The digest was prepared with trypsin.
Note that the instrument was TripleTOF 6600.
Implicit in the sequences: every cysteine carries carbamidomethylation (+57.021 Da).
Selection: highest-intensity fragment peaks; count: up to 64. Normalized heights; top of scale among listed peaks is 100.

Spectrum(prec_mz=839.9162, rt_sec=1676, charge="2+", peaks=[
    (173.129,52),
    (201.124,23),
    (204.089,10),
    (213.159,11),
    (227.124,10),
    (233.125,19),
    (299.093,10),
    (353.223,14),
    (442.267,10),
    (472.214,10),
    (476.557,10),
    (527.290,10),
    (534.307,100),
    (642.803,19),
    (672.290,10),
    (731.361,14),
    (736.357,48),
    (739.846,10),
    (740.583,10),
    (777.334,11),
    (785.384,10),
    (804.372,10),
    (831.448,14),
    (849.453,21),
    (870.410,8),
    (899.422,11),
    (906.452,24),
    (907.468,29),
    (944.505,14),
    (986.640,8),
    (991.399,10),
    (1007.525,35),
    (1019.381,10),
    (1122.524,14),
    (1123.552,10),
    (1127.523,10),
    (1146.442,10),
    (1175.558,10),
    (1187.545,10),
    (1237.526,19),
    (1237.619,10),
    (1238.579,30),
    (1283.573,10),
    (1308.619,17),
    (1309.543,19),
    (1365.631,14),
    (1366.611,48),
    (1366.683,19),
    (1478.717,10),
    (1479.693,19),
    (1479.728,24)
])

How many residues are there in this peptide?
Number of residues: 16.

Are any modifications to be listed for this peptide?
Nope.

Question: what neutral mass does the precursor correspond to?
In daltons, 1677.818, from (m/z − 1.00728) × 2.

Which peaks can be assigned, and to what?
173.129 → a2
201.124 → b2
353.223 → b4-H2O
442.267 → b5
534.307 → y4
731.361 → y14-NH3++
736.357 → y6
739.846 → y14++
831.448 → y7-H2O
849.453 → y7
906.452 → y8
1007.525 → y9
1122.524 → y10
1127.523 → b12-H2O
1308.619 → y12
1365.631 → y13
1478.717 → y14

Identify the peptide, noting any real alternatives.
- SLLGADDTGLSDPYVR - almost certain

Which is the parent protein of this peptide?
C2 domain protein (X801_05289, A0A1S8WWR0), residues 255 to 270.